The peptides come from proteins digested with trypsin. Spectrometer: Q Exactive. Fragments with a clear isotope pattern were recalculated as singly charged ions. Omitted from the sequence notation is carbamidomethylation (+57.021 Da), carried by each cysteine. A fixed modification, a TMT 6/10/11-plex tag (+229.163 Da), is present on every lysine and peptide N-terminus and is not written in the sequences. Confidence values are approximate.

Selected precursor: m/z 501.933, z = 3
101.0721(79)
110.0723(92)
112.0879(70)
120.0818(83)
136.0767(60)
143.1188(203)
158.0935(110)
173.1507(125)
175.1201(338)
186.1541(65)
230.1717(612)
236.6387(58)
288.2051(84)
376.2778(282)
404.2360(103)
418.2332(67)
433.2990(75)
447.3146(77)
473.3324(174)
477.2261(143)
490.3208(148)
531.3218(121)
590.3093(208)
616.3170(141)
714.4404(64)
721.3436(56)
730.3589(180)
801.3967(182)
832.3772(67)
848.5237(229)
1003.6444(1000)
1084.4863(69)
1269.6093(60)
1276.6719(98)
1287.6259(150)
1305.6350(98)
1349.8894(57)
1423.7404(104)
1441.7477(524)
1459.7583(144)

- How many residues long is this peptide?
  Length: 12 residues.

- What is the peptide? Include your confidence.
    SSPDNALLAACR	0.99

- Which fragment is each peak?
  175.1201 = y1+ +R, 477.2261 = y4+ +AAC, 590.3093 = y5+ +L, 404.2360 = b2+ +SS, 616.3170 = b4+ +PD, 730.3589 = b5+ +N, 801.3967 = b6+ +A, 158.0935 = y1-NH3+, 112.0879 = imm. R-NH3, 230.1717 = cleaved tag

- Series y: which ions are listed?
  y1, y4 and y5.

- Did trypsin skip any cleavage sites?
  None present.